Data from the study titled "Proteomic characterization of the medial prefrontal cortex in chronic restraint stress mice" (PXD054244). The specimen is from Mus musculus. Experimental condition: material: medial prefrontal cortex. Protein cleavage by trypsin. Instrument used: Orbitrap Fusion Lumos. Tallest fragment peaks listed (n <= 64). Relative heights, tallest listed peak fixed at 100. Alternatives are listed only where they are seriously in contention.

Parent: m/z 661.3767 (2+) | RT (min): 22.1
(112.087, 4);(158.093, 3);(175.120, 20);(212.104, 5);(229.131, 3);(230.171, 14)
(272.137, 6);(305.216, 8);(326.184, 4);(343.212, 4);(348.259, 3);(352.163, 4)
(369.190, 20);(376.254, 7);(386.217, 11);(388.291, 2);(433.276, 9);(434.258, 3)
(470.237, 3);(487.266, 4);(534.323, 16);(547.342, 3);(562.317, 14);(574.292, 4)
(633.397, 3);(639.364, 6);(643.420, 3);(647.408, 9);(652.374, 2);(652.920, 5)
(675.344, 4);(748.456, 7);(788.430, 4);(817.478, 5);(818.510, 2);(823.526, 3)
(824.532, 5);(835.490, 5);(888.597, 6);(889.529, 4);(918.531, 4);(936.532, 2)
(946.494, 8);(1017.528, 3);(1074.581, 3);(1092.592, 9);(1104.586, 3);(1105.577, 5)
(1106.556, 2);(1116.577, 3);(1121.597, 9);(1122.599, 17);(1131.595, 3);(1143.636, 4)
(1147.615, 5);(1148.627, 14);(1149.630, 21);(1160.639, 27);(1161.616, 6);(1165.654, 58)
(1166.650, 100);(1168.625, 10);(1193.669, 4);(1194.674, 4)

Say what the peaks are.
112.087 = imm. R-NH3, 158.093 = y1-NH3, 175.120 = y1, 272.137 = y2-NH3, 305.216 = tag ion, 348.259 = a1, 369.190 = y3-NH3, 376.254 = b1, 386.217 = y3, 433.276 = b2, 470.237 = y4-NH3, 487.266 = y4, 534.323 = b3, 574.292 = y5, 647.408 = b4, 652.374 = parent-H2O^2+, 675.344 = y6, 748.456 = b5, 788.430 = y7, 817.478 = b6-H2O, 835.490 = b6, 918.531 = b7-H2O, 936.532 = b7, 946.494 = y9

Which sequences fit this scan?
(+304.21)-AGTITSTPNR, 0.99

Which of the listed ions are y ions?
y1, y3, y4, y5, y6, y7 and y9.

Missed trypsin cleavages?
No.

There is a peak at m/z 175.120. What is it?
m/z 175.120 is assigned as y1, that is, the last residue (R), charge 1+.

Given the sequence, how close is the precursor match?
The computed m/z is 661.3734; the error is therefore +5.0 ppm.